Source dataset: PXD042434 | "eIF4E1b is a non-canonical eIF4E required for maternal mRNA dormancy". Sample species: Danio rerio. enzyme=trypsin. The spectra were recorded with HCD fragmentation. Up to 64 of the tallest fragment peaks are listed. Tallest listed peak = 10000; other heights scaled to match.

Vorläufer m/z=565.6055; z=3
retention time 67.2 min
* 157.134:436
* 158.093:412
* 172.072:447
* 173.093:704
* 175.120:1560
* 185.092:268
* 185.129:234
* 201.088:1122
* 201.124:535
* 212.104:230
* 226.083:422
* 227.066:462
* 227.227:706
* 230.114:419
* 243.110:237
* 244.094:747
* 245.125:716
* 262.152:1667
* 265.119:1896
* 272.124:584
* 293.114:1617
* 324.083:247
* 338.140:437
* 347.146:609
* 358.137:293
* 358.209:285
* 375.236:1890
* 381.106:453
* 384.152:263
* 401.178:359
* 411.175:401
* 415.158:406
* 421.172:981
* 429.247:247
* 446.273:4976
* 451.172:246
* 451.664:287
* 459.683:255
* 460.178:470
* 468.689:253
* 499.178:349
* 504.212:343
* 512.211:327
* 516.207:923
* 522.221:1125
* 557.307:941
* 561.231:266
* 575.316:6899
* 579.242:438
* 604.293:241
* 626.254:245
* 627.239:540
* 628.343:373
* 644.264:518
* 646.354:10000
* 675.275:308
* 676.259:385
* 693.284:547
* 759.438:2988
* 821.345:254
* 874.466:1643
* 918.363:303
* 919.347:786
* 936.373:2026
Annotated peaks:
  175.12 y1 +R
  262.15 y2 +S
  375.24 y3 +L
  446.27 y4 +A
  575.32 y5 +E
  646.35 y6 +A
  759.44 y7 +L
  874.47 y8 +D
  293.11 b2 +YE
  421.17 b3 +Q
  522.22 b4 +T
  579.24 b5 +G
  693.28 b6 +N
  821.35 b7 +Q
  936.37 b8 +D
  158.09 y1-NH3
  245.13 y2-NH3
  358.21 y3-NH3
  429.25 y4-NH3
  557.31 y5-H2O
  628.34 y6-H2O
  504.21 b4-H2O
  561.23 b5-H2O
  675.28 b6-H2O
  676.26 b6-NH3
  918.36 b8-H2O
  919.35 b8-NH3
  265.12 a2
  157.13 int(LA-CO)
  172.07 int(GN)
  173.09 int(AE-CO)
  185.13 int(LA)
  201.09 int(AE)
  201.12 int(LS)
  212.10 int(QT-H2O)
  230.11 int(QT)
  243.11 int(NQ)
  244.09 int(QD)
  272.12 int(AEA)
  358.14 int(NQD)
  401.18 int(QTGN)
  415.16 int(GNQD)
Best match: YEQTGNQDLAEALSR, probability 0.99
Modifications: none
Share of listed intensity explained: 86%
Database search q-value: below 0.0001
Taxon: Danio rerio